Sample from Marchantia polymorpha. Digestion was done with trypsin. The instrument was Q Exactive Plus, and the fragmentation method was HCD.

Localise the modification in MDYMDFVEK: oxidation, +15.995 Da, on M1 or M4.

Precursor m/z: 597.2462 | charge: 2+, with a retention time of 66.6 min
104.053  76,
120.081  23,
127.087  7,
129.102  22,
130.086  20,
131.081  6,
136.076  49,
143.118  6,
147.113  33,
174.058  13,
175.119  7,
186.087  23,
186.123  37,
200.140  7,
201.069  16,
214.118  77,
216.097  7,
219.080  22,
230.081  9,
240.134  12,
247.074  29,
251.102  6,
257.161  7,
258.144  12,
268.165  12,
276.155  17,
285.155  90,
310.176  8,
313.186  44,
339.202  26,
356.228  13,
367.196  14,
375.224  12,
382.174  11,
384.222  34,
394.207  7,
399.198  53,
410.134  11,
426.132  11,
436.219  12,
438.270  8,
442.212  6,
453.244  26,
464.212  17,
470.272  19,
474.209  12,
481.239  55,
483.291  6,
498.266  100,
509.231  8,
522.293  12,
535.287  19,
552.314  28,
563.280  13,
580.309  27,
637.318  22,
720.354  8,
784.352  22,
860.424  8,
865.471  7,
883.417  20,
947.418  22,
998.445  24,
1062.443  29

The modification is assigned to M4: MDYM(+15.99)DFVEK. Placement on M4 fits b2 at 247.074, y7 at 947.418 and y8 at 1062.443; placement on M1 does not.

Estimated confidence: confident
Peak assignments:
| m/z | ion |
|---|---|
| 147.113 | y1 |
| 276.155 | y2 |
| 375.224 | y3 |
| 522.293 | y4 |
| 637.318 | y5 |
| 784.352 | y6 |
| 947.418 | y7 |
| 474.209 | y7²⁺ |
| 1062.443 | y8 |
| 247.074 | b2 |
| 410.134 | b3 |
| 129.102 | y1-H2O |
| 130.086 | y1-NH3 |
| 258.144 | y2-H2O |
| 720.354 | y6-CH4SO |
| 883.417 | y7-CH4SO |
| 442.212 | y7-CH4SO²⁺ |
| 998.445 | y8-CH4SO |
| 219.080 | a2 |
| 426.132 | int(DYM(+15.99)) |
| 104.053 | immonium M |
| 120.081 | immonium F |
| 136.076 | immonium Y |